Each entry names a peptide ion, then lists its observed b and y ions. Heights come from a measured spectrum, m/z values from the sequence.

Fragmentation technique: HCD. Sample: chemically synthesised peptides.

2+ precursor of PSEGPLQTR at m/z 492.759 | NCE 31
moz=175.119 rel=24 assignment=y1;
moz=185.092 rel=46 assignment=b2;
moz=276.167 rel=12 assignment=y2;
moz=307.685 rel=2 assignment=y5 2+;
moz=314.135 rel=11 assignment=b3;
moz=336.195 rel=2 assignment=y6 2+;
moz=371.156 rel=16 assignment=b4;
moz=400.717 rel=1 assignment=y7 2+;
moz=404.225 rel=8 assignment=y3;
moz=444.233 rel=4 assignment=y8 2+;
moz=468.209 rel=1 assignment=b5;
moz=517.309 rel=3 assignment=y4;
moz=581.293 rel=3 assignment=b6;
moz=614.362 rel=28 assignment=y5;
moz=671.383 rel=59 assignment=y6;
moz=709.352 rel=2 assignment=b7;
moz=800.426 rel=49 assignment=y7;
moz=810.399 rel=2 assignment=b8;
moz=887.458 rel=100 assignment=y8

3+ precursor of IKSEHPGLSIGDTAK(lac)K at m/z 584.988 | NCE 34
moz=147.113 rel=100 assignment=y1;
moz=347.229 rel=51 assignment=y2;
moz=375.201 rel=14 assignment=b7 2+;
moz=446.243 rel=38 assignment=y8 2+;
moz=519.314 rel=24 assignment=y4;
moz=595.320 rel=23 assignment=b5;
moz=691.362 rel=58 assignment=y6;
moz=692.373 rel=15 assignment=b6;
moz=756.389 rel=17 assignment=y14 2+;
moz=804.446 rel=20 assignment=y7;
moz=820.436 rel=22 assignment=y15 2+;
moz=891.478 rel=31 assignment=y8;
moz=949.510 rel=15 assignment=b9;
moz=1158.636 rel=40 assignment=y11

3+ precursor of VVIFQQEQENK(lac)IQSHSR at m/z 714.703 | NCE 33
moz=175.119 rel=29 assignment=y1;
moz=199.144 rel=100 assignment=b2;
moz=262.151 rel=25 assignment=y2;
moz=312.228 rel=19 assignment=b3;
moz=399.210 rel=16 assignment=y3;
moz=486.242 rel=52 assignment=y4;
moz=521.275 rel=7 assignment=y8 2+;
moz=614.300 rel=54 assignment=y5;
moz=649.826 rel=11 assignment=y10 2+;
moz=714.347 rel=30 assignment=y11 2+;
moz=727.385 rel=40 assignment=y6;
moz=778.377 rel=27 assignment=y12 2+;
moz=842.406 rel=14 assignment=y13 2+;
moz=915.940 rel=43 assignment=y14 2+;
moz=927.501 rel=18 assignment=y7;
moz=972.482 rel=17 assignment=y15 2+;
moz=1041.544 rel=40 assignment=y8;
moz=1170.586 rel=27 assignment=y9;
moz=1298.645 rel=21 assignment=y10;
moz=1427.687 rel=24 assignment=y11;
moz=1555.746 rel=13 assignment=y12

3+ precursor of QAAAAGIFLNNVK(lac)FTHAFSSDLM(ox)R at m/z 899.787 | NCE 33
moz=175.119 rel=100 assignment=y1;
moz=200.103 rel=66 assignment=b2;
moz=271.140 rel=54 assignment=b3;
moz=342.177 rel=46 assignment=b4;
moz=435.238 rel=24 assignment=y3;
moz=871.398 rel=22 assignment=y7;
moz=927.944 rel=24 assignment=y15 2+;
moz=1143.073 rel=34 assignment=y19 2+;
moz=1527.726 rel=33 assignment=y12

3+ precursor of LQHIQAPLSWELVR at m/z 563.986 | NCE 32
moz=175.119 rel=40 assignment=y1;
moz=242.150 rel=5 assignment=b2;
moz=246.650 rel=1 assignment=b4 2+;
moz=274.187 rel=13 assignment=y2;
moz=310.679 rel=9 assignment=b5 2+;
moz=346.198 rel=9 assignment=b6 2+;
moz=351.700 rel=5 assignment=y5 2+;
moz=379.209 rel=20 assignment=b3;
moz=387.271 rel=33 assignment=y3;
moz=394.724 rel=34 assignment=b7 2+;
moz=395.216 rel=12 assignment=y6 2+;
moz=451.758 rel=1 assignment=y7 2+;
moz=492.293 rel=15 assignment=b4;
moz=494.782 rel=1 assignment=b9 2+;
moz=500.285 rel=8 assignment=y8 2+;
moz=535.803 rel=3 assignment=y9 2+;
moz=620.352 rel=14 assignment=b5;
moz=652.343 rel=1 assignment=b11 2+;
moz=691.389 rel=64 assignment=b6;
moz=702.393 rel=55 assignment=y5;
moz=724.904 rel=1 assignment=y12 2+;
moz=788.441 rel=5 assignment=b7;
moz=789.425 rel=100 assignment=y6;
moz=901.525 rel=8 assignment=b8;
moz=902.509 rel=24 assignment=y7;
moz=988.557 rel=7 assignment=b9;
moz=999.562 rel=12 assignment=y8;
moz=1070.599 rel=3 assignment=y9;
moz=1174.637 rel=2 assignment=b10;
moz=1198.658 rel=1 assignment=y10;
moz=1416.763 rel=1 assignment=b12